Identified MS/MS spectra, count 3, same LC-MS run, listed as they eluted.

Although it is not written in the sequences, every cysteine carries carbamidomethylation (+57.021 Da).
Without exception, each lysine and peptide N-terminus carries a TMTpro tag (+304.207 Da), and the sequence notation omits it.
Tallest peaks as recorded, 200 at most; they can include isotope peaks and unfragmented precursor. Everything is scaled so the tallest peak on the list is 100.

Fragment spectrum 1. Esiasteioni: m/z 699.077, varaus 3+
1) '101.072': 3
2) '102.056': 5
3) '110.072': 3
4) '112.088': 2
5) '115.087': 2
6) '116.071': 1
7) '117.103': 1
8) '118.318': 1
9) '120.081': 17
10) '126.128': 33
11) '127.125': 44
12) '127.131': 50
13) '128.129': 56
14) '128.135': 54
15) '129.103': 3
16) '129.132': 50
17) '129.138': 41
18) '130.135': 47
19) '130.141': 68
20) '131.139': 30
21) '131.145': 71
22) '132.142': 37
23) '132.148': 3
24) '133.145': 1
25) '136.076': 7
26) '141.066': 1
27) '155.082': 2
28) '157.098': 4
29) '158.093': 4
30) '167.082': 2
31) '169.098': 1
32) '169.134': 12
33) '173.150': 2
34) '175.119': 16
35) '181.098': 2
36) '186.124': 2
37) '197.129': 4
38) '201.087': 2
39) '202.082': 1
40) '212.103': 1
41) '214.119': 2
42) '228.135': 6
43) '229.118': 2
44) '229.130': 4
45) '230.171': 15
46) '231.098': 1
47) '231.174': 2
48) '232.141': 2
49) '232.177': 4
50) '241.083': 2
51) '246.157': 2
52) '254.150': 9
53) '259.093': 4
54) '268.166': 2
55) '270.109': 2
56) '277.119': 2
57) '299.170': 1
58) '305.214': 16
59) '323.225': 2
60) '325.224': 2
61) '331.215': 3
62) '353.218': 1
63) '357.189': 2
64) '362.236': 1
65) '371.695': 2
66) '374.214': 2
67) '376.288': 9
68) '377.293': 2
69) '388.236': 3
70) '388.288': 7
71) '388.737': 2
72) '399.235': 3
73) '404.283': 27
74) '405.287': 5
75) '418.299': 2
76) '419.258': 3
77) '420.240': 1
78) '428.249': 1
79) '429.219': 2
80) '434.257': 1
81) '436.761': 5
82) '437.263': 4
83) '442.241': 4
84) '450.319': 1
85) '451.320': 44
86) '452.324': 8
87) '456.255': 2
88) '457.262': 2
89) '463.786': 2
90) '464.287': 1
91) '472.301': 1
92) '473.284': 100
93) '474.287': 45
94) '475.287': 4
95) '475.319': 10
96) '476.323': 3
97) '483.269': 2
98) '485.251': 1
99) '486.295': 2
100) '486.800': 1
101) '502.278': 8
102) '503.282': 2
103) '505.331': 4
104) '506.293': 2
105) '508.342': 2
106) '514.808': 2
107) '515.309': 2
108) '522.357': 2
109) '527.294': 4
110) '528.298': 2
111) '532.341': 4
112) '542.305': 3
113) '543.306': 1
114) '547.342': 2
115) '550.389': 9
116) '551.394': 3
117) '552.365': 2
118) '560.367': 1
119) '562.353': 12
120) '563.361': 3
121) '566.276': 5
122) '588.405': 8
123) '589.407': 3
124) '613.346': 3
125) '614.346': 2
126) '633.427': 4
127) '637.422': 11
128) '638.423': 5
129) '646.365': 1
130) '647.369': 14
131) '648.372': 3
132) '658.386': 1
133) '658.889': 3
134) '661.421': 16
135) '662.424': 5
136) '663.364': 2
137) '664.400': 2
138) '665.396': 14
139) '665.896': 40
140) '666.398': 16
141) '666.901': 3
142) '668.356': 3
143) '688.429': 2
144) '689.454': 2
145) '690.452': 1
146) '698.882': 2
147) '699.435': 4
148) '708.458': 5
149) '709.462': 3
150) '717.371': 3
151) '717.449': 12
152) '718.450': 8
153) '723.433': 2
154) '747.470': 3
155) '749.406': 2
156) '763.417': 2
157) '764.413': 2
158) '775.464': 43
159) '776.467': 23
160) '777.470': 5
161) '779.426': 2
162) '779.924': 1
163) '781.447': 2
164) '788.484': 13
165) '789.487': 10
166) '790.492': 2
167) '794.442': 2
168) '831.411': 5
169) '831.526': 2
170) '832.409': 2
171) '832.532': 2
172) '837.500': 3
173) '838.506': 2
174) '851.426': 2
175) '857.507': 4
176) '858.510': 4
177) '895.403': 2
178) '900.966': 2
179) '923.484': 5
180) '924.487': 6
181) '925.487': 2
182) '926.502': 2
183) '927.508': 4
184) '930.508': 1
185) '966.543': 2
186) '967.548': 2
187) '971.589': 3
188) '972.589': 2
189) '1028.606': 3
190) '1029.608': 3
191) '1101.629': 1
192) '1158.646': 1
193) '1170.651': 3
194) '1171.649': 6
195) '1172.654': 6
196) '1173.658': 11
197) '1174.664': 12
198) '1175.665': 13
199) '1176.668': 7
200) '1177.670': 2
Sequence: VTGVNPVGVEEASVK at M+2
P(correct): 99%
Lower-ranked matches: nothing close
Assignments:
- tag reporter, 131.15
- tag reporter, 130.14
- tag reporter, 128.13
- tag reporter, 128.14
- tag reporter, 129.13
- tag reporter, 127.13
- tag reporter, 130.14
- y1, 451.32
- tag reporter, 127.13
- b5, 775.46
- tag reporter, 129.14
- tag reporter, 132.14
- tag reporter, 126.13
- tag reporter, 131.14
- b1, 404.28
- b5 isotope, 776.47
- tag ion, 305.21
- b4, 661.42
- b3, 562.35
- y3, 637.42
- a1, 376.29
- int PVG, 254.15
- y2, 550.39
- y1 isotope, 452.32
- y4, 708.46
- b4 isotope, 662.42
- immonium E, 102.06
- b1 isotope, 405.29
- y3 isotope, 638.42
- b5 2nd isotope, 777.47
- b2, 505.33
- a4, 633.43
- y5++, 419.26
- b8, 1028.61
- y4 isotope, 709.46
- b8 isotope, 1029.61
- b3 isotope, 563.36
- tag reporter, 132.15
- b7, 971.59
- y2 isotope, 551.39
- y5, 837.50
- a5, 747.47
- y6, 966.54
- a1 isotope, 377.29
- b7 isotope, 972.59
- y5 isotope, 838.51
- y6 isotope, 967.55
- int PVGV, 353.22
- tag reporter, 133.15
- y4-H2O, 690.45

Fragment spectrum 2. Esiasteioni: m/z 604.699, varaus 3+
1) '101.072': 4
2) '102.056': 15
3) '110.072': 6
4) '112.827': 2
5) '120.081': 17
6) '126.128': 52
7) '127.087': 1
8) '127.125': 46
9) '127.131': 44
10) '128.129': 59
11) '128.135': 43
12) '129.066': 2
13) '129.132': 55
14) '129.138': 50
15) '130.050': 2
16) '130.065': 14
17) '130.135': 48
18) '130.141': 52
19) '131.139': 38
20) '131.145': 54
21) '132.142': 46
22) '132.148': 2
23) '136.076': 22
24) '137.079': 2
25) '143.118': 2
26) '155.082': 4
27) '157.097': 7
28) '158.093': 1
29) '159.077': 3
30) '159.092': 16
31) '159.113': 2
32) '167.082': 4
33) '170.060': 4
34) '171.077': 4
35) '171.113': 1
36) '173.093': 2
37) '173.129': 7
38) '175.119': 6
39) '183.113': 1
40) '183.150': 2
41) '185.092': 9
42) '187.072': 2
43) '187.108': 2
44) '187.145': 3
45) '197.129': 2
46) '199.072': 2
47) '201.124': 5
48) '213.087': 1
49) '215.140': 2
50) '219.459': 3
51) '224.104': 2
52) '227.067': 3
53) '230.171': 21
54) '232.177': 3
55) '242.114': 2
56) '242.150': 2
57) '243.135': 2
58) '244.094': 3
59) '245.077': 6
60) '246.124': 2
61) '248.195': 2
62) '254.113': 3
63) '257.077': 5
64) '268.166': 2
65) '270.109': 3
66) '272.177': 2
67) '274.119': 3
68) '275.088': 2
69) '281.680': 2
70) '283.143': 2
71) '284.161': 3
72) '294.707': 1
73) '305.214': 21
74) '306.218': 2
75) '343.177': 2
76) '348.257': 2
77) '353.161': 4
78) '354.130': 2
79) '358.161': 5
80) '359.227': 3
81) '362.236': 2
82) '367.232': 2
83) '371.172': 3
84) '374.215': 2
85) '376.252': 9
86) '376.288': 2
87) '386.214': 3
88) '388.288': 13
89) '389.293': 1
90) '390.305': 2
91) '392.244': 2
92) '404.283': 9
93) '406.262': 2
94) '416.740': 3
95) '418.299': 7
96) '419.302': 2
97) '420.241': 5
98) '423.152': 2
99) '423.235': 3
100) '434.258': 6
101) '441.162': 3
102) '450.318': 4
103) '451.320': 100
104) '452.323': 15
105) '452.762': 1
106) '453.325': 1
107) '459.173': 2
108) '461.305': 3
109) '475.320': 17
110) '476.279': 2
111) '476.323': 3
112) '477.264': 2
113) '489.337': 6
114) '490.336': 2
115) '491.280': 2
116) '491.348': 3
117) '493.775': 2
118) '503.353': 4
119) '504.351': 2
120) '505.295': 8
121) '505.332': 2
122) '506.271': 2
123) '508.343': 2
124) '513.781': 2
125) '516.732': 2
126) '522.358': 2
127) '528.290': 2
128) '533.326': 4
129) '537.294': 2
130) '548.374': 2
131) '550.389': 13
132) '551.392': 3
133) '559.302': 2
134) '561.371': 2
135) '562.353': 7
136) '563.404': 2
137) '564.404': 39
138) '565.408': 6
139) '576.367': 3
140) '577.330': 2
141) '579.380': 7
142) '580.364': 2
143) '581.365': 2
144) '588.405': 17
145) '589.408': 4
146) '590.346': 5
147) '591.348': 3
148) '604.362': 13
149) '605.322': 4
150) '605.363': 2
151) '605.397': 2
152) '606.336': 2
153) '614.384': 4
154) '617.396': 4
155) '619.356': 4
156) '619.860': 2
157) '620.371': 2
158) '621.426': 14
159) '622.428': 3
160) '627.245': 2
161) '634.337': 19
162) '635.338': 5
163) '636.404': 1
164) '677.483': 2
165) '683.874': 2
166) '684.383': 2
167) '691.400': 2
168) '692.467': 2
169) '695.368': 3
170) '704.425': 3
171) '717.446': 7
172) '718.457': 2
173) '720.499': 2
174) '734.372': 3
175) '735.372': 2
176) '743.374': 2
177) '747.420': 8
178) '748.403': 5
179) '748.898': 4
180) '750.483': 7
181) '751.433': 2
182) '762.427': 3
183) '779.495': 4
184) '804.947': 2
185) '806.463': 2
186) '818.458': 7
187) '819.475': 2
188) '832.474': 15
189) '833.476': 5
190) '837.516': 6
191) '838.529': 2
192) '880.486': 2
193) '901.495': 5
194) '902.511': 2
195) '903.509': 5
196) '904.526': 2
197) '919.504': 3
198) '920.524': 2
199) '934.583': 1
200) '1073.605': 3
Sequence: AVLEDATSVAVK at M+1
P(correct): 99%
Lower-ranked matches: nothing close
Assignments:
- y1, 451.32
- tag reporter, 128.13
- tag reporter, 129.13
- tag reporter, 131.15
- tag reporter, 126.13
- tag reporter, 130.14
- tag reporter, 129.14
- tag reporter, 130.14
- tag reporter, 127.13
- tag reporter, 132.14
- tag reporter, 127.13
- tag reporter, 128.14
- tag reporter, 131.14
- tag ion, 305.21
- b2, 475.32
- b3, 588.41
- b5, 832.47
- immonium E, 102.06
- y1 isotope, 452.32
- y3, 621.43
- precursor+++, 604.36
- y2, 550.39
- b1, 376.25
- b4, 717.45
- b6, 903.51
- int LED, 358.16
- b5 isotope, 833.48
- b3 isotope, 589.41
- b2 isotope, 476.32
- y3 isotope, 622.43
- y2 isotope, 551.39
- tag ion isotope, 306.22
- a1, 348.26
- y4, 720.50
- tag reporter, 132.15
- y1 2nd isotope, 453.33

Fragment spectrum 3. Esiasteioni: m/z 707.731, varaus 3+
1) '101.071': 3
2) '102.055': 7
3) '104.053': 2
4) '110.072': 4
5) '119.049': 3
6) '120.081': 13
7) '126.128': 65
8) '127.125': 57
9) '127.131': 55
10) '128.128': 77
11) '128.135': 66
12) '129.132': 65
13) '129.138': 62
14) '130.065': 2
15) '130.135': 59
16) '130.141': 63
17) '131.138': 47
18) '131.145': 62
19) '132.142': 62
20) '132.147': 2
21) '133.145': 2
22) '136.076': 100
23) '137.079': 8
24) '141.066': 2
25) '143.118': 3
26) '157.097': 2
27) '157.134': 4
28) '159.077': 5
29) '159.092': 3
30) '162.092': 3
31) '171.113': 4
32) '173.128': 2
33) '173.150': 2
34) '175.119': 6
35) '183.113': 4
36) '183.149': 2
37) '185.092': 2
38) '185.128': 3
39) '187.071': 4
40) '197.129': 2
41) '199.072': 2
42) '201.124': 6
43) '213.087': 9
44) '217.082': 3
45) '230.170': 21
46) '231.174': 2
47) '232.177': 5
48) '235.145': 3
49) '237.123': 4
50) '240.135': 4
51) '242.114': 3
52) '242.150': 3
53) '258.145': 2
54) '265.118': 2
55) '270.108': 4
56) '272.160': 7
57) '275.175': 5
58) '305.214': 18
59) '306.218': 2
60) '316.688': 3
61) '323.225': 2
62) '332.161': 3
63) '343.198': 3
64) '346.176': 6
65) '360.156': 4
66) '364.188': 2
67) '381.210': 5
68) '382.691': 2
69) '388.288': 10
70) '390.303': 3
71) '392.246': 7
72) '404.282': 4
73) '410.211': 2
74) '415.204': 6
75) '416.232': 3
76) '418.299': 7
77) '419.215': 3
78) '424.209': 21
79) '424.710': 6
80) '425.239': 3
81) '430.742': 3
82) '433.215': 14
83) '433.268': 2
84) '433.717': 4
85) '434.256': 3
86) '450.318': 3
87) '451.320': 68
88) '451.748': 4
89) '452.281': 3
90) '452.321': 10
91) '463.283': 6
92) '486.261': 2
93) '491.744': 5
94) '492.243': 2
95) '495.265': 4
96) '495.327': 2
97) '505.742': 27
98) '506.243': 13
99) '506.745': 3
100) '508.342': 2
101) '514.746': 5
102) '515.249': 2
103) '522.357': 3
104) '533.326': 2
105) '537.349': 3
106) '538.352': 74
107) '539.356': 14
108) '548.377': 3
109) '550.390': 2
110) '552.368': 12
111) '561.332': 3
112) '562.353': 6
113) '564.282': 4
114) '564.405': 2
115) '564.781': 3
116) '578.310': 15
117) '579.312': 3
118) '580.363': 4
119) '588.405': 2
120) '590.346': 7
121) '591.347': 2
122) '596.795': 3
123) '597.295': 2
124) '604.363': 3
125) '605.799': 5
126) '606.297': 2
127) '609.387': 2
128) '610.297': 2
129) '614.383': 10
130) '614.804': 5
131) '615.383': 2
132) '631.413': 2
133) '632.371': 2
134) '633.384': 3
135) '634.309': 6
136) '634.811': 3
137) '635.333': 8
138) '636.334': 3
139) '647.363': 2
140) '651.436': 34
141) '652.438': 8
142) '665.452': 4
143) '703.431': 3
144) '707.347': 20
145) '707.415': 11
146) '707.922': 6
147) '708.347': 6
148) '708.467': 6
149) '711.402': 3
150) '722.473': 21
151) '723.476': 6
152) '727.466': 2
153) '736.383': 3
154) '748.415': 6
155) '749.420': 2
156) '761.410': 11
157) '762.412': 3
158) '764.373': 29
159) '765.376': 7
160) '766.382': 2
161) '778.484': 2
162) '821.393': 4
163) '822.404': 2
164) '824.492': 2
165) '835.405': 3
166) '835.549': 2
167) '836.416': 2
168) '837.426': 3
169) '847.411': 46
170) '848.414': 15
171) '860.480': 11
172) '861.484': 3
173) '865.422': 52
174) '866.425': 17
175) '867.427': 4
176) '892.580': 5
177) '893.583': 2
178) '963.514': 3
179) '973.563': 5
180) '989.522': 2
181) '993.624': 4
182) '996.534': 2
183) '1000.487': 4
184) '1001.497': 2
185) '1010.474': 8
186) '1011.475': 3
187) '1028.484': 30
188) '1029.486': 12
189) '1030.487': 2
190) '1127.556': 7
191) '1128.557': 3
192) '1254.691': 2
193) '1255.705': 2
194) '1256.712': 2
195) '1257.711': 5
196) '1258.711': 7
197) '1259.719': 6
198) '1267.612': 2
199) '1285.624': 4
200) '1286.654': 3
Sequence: SADGETYVTGLAISK at M+1
P(correct): 99%
Lower-ranked matches: nothing close
Assignments:
- immonium Y, 136.08
- tag reporter, 128.13
- y2, 538.35
- y1, 451.32
- tag reporter, 128.14
- tag reporter, 129.13
- tag reporter, 126.13
- tag reporter, 130.14
- tag reporter, 131.15
- tag reporter, 129.14
- tag reporter, 132.14
- tag reporter, 130.14
- tag reporter, 127.13
- tag reporter, 127.13
- b6, 865.42
- tag reporter, 131.14
- b6-H2O, 847.41
- y3, 651.44
- b7, 1028.48
- b5, 764.37
- y4, 722.47
- tag ion, 305.21
- b6 isotope, 866.43
- b6-H2O isotope, 848.41
- b3, 578.31
- y2 isotope, 539.36
- b7 isotope, 1029.49
- y1 isotope, 452.32
- immonium Y isotope, 137.08
- b7-H2O, 1010.47
- y3 isotope, 652.44
- b4, 635.33
- int TGL, 272.16
- b5 isotope, 765.38
- b1, 392.25
- b8, 1127.56
- immonium E, 102.06
- int TYV-H2O, 346.18
- int VT, 201.12
- y4 isotope, 723.48
- b2, 463.28
- int TG, 159.08
- y6, 892.58
- a7, 1000.49
- int LA-CO, 157.13
- int TY-CO, 237.12
- int GL, 171.11
- int VTG-H2O, 240.14
- b10, 1285.62
- int VT-H2O, 183.11
- y7, 993.62
- b6 2nd isotope, 867.43
- int AD, 187.07
- b8 isotope, 1128.56
- int LA, 185.13
- int TGLA, 343.20
- b7-H2O isotope, 1011.48
- int GLA, 242.15
- b3 isotope, 579.31
- b4 isotope, 636.33
- int GL-CO, 143.12
- a6, 837.43
- a5, 736.38
- int TY, 265.12
- b7 2nd isotope, 1030.49
- y5, 835.55
- tag reporter, 133.15
- tag reporter, 132.15
- int VTG, 258.15
- int TYV, 364.19
- b10-H2O, 1267.61
- y6 isotope, 893.58
- a7 isotope, 1001.50
- tag ion isotope, 306.22
- int VT-CO, 173.13
- b5 2nd isotope, 766.38
- int TG-H2O, 141.07

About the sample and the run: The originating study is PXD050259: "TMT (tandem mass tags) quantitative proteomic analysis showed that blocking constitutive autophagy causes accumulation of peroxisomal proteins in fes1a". Species of origin: Arabidopsis thaliana. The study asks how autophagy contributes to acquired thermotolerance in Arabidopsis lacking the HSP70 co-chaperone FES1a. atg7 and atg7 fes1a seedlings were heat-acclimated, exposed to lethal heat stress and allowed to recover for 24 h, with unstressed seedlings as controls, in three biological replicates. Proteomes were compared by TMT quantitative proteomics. Conditions of this sample: material: seedlings; medium: MS solid medium. Proteolytic enzyme: trypsin. Peptides were fragmented with HCD and the spectra were recorded on Q Exactive HF.